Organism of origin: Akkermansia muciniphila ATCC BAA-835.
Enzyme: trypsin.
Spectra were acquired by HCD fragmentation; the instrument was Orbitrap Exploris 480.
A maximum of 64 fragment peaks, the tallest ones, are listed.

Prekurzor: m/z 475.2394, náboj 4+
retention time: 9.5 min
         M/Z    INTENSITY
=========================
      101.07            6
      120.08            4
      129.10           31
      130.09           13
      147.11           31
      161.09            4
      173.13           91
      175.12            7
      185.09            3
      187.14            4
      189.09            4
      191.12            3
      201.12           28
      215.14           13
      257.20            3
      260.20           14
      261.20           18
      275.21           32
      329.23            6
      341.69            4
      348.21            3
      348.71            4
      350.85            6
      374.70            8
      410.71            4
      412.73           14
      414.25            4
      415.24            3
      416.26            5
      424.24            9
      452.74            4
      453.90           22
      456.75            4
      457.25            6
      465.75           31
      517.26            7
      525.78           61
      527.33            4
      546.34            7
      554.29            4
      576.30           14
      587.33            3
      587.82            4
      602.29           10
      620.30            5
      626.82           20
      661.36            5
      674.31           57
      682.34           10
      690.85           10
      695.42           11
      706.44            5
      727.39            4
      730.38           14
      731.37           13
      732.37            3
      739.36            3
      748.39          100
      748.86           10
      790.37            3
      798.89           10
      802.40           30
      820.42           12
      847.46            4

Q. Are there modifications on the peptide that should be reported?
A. No modifications to list.

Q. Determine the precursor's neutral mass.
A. A neutral mass of 1896.928 Da follows from (m/z − 1.00728) × 4.

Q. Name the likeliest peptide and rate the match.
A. LSTTDQTTPEHRDQIR
Match confidence: confident

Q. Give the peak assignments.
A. y1 (175.12), y3 (416.26), y6++ (412.73), y8++ (525.78), y8+++ (350.85), y9++ (576.30), y10++ (626.82), y11++ (690.85), y13++ (798.89), b2 (201.12), y8-NH3++ (517.26), y11-NH3++ (682.34), y12-H2O++ (739.36), y13-NH3++ (790.37), a2 (173.13), immonium Q (101.07)

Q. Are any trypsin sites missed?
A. The count is 1, after R12.

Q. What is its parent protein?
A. ATP:guanido phosphotransferase (Amuc_0058, B2ULB5), residues 325 to 340.

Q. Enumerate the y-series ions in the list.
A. y1, y3, y6, y8, y9, y10, y11 and y13.